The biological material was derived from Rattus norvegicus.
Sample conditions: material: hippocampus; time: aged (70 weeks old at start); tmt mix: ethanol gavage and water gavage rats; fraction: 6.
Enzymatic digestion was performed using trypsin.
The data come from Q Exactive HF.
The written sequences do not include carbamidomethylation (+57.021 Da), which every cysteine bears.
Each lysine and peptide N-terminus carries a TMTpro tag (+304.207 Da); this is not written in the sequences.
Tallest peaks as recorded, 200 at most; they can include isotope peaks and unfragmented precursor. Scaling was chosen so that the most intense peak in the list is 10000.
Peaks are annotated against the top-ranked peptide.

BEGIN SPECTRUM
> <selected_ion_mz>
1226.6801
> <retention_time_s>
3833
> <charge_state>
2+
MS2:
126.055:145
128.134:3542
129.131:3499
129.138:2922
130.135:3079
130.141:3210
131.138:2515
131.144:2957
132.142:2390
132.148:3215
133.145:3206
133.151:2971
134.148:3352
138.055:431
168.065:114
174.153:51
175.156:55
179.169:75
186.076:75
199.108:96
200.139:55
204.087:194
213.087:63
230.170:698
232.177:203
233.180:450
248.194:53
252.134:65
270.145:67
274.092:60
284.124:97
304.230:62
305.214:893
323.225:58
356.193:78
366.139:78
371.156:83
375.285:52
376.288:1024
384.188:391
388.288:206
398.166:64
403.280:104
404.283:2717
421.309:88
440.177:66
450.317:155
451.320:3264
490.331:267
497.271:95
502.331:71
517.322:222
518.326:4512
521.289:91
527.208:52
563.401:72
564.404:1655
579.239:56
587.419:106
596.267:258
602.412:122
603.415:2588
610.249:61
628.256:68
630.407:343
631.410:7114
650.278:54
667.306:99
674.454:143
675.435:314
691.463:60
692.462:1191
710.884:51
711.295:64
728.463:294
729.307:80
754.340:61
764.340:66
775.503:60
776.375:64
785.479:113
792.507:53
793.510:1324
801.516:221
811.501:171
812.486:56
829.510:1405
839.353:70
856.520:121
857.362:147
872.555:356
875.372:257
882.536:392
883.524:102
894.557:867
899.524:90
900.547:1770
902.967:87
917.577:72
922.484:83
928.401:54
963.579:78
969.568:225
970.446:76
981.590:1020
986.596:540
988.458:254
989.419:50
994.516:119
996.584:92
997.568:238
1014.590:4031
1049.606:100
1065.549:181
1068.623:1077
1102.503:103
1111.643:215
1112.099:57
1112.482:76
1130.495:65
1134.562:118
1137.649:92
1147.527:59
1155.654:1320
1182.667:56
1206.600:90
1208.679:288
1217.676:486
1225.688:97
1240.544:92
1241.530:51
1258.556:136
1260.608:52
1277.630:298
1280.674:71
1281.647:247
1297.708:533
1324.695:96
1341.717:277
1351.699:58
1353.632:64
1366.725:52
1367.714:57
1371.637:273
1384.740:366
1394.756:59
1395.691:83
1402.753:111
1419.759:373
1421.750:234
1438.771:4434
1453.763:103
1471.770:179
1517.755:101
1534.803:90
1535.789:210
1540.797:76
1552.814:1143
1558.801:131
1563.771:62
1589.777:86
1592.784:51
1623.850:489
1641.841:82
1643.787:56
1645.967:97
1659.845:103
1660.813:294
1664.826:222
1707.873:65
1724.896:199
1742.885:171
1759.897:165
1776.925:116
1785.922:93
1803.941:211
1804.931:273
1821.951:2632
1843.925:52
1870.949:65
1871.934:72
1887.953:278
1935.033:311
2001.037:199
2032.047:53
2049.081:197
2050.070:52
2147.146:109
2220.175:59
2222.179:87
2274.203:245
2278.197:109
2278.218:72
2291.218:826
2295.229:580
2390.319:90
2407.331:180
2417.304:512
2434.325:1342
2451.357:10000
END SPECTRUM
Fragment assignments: 451.320 [y1 +K], 564.404 [y2 +I], 692.462 [y3 +Q], 793.510 [y4 +T], 894.557 [y5 +T], 981.590 [y6 +S], 1068.623 [y7 +S], 1155.654 [y8 +S], 1341.717 [y10 +DA], 1438.771 [y11 +P], 1552.814 [y12 +N], 1623.850 [y13 +A], 1724.896 [y14 +T], 1821.951 [y15 +P], 1935.033 [y16 +L], 2049.081 [y17 +N], 404.283 [b1 +V], 518.326 [b2 +N], 631.410 [b3 +L], 728.463 [b4 +P], 829.510 [b5 +T], 900.547 [b6 +A], 1014.590 [b7 +N], 1111.643 [b8 +P], 1297.708 [b10 +DA], 1384.740 [b11 +S], 1471.770 [b12 +S], 1558.801 [b13 +S], 1659.845 [b14 +T], 674.454 [y3-18], 675.435 [y3-17], 775.503 [y4-18], 963.579 [y6-18], 1137.649 [y8-18], 1324.695 [y10-17], 1421.750 [y11-17], 710.884 [y11-18^2+], 1534.803 [y12-18], 1535.789 [y12-17], 1707.873 [y14-17], 1803.941 [y15-18], 1804.931 [y15-17], 902.967 [y15-17^2+], 2032.047 [y17-17], 811.501 [b5-18], 812.486 [b5-17], 882.536 [b6-18], 883.524 [b6-17], 996.584 [b7-18], 997.568 [b7-17], 1280.674 [b10-17], 1366.725 [b11-18], 1367.714 [b11-17], 1453.763 [b12-18], 1540.797 [b13-18], 1641.841 [b14-18], 1742.885 [b15-18], 1870.949 [b16-18], 376.288 [a1], 490.331 [a2], 603.415 [a3], 801.516 [a5], 872.555 [a6], 986.596 [a7], 1217.676 [parent-18^2+], 199.108 [int. PT], 213.087 [int. PD], 252.134 [int. PTA-18], 270.145 [int. PTA], 284.124 [int. PDA], 371.156 [int. PDAS], 384.188 [int. PTAN], 398.166 [int. ANPD], 596.267 [int. PTANPD], 305.214 [cleaved tag], 128.134 [reporter ion], 129.131 [reporter ion], 129.138 [reporter ion], 130.135 [reporter ion], 130.141 [reporter ion], 131.138 [reporter ion], 131.144 [reporter ion], 132.142 [reporter ion], 132.148 [reporter ion], 133.145 [reporter ion], 133.151 [reporter ion], 134.148 [reporter ion], 2050.070 [y17 iso1]
Potential peptides: {"VNLPTANPDASSSTTQIK": "confident, 99%"}
Modified residues: only the fixed ones; Formula: C93[13C]14H180N24[15N]4O36; Monoisotopic mass: 2451.3466 Da; Precursor mass error: -0.4 ppm; Bond coverage: 16 of 17; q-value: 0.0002; Species: Rattus norvegicus